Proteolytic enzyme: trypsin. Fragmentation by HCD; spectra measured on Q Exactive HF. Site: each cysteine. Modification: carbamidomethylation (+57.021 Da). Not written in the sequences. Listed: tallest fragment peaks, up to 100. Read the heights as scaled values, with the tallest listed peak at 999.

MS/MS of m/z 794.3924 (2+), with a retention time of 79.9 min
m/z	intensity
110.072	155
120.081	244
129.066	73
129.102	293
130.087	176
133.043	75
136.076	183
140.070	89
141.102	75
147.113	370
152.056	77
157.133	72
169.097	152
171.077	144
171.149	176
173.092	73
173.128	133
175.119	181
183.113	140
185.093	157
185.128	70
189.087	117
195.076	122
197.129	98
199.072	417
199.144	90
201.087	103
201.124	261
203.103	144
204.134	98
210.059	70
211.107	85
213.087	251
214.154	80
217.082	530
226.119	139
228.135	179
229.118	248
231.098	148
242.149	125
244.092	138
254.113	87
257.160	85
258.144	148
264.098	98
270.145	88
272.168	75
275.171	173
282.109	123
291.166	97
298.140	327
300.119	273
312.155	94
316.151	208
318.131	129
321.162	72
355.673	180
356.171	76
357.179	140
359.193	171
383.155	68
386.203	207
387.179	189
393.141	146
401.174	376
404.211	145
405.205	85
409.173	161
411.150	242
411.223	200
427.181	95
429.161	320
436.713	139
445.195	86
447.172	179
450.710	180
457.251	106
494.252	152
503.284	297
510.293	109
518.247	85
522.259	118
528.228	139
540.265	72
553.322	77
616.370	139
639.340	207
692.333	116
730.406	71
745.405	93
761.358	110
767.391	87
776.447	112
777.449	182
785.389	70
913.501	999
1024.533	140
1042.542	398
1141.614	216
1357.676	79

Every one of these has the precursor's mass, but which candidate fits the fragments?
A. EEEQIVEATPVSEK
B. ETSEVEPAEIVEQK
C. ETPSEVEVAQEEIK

B. The b and y ions that match come to 1 for A, 14 for B and 3 for C.

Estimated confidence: secure, 99%
Marked peaks:
* 147.113 = y1
* 275.171 = y2
* 404.211 = y3
* 503.284 = y4
* 616.370 = y5
* 745.405 = y6
* 913.501 = y8
* 457.251 = y8++
* 1042.542 = y9
* 1141.614 = y10
* 1357.676 = y12
* 231.098 = b2
* 318.131 = b3
* 447.172 = b4
* 129.102 = y1-H2O
* 130.087 = y1-NH3
* 257.160 = y2-H2O
* 258.144 = y2-NH3
* 386.203 = y3-H2O
* 1024.533 = y9-H2O
* 213.087 = b2-H2O
* 300.119 = b3-H2O
* 429.161 = b4-H2O
* 528.228 = b5-H2O
* 203.103 = a2
* 785.389 = parent-H2O++
* 298.140 = int EPA
* 316.151 = int SEV
* 357.179 = int VEQ
* 411.223 = int PAEI
* 427.181 = int EPAE
* 445.195 = int SEVE
* 510.293 = int PAEIV